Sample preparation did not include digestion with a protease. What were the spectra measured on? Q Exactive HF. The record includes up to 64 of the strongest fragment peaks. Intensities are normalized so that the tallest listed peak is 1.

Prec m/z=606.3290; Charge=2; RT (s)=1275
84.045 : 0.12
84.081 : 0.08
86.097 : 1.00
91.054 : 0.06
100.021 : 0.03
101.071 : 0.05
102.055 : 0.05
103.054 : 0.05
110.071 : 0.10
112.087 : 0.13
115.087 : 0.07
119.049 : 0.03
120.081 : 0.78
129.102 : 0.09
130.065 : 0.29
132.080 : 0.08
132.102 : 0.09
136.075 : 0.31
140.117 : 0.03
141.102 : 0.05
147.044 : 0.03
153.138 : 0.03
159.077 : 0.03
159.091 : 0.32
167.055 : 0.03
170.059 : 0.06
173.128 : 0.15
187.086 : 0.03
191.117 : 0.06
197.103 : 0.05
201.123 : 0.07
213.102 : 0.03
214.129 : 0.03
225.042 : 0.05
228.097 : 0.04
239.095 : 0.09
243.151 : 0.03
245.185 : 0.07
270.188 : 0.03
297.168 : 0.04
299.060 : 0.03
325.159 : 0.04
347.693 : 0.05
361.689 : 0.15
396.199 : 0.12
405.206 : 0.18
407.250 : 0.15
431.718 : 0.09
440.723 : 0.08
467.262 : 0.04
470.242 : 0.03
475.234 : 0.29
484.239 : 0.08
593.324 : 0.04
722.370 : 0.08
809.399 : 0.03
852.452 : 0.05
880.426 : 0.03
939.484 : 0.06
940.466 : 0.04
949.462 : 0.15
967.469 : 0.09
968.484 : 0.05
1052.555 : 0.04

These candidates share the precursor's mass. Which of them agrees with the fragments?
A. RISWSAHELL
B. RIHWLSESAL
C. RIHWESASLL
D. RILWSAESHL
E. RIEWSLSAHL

RIHWESASLL (C).

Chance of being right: 99%
Fragment assignments: 84.05 -> imm. E-H2O; 86.10 -> imm. L/I; 102.06 -> imm. E; 110.07 -> imm. H; 112.09 -> imm. R-NH3; 132.10 -> y1; 159.08 -> SA internal; 159.09 -> imm. W; 173.13 -> SL-CO internal; 201.12 -> SL internal; 245.19 -> y2; 270.19 -> b2; 361.69 -> b5++; 396.20 -> b6-H2O++; 405.21 -> b6++; 407.25 -> b3; 431.72 -> b7-H2O++; 440.72 -> b7++; 475.23 -> b8-H2O++; 484.24 -> b8++; 593.32 -> b4; 722.37 -> b5; 809.40 -> b6; 949.46 -> b8-H2O; 967.47 -> b8